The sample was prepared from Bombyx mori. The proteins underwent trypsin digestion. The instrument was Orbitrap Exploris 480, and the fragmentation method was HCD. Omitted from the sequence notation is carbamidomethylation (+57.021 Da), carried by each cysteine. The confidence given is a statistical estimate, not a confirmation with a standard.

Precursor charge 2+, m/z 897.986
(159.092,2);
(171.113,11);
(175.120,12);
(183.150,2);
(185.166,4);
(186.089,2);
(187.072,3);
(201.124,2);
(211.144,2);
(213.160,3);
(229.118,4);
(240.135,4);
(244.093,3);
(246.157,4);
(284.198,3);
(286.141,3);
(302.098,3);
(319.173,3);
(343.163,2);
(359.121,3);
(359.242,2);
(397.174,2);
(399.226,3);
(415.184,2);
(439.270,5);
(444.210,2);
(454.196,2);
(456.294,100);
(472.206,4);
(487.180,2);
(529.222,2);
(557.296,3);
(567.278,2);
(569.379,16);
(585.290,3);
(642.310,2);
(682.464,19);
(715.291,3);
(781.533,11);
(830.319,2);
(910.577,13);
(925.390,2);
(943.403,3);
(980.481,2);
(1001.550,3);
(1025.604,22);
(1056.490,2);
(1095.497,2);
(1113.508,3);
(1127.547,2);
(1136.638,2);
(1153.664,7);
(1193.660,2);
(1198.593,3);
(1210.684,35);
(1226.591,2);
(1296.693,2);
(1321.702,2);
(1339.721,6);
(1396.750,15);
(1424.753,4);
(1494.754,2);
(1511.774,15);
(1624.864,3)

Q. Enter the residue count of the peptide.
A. Residue count: 17.

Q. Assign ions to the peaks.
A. y1 175.120, y2 246.157, y3 359.242, y4 456.294, y5 569.379, y6 682.464, y7 781.533, y8 910.577, y9 1025.604, y10 1153.664, y11 1210.684, y12 1339.721, y13 1396.750, y14 1511.774, y15 1624.864, b2 171.113, b3 284.198, b4 399.226, b6 585.290, b7 642.310, b11 1113.508, b12 1226.591, y4-17 439.270, y10-17 1136.638, y11-17 1193.660, y14-17 1494.754, b6-18 567.278, b11-18 1095.497, a6 557.296, a12 1198.593, int(IP-28) 183.150, int(VL-28) 185.166, int(GQ) 186.089, int(GE) 187.072, int(LD-28) 201.124, int(IP) 211.144, int(VL) 213.160, int(LD) 229.118, int(QD) 244.093, int(LDG) 286.141, int(DGE) 302.098, int(DGEG) 359.121, int(LDGE) 415.184, int(QDEV) 472.206

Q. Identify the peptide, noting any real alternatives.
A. GILDGEGQDEVLIPLAR
Confidence: 0.99

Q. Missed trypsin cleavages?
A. No missed sites.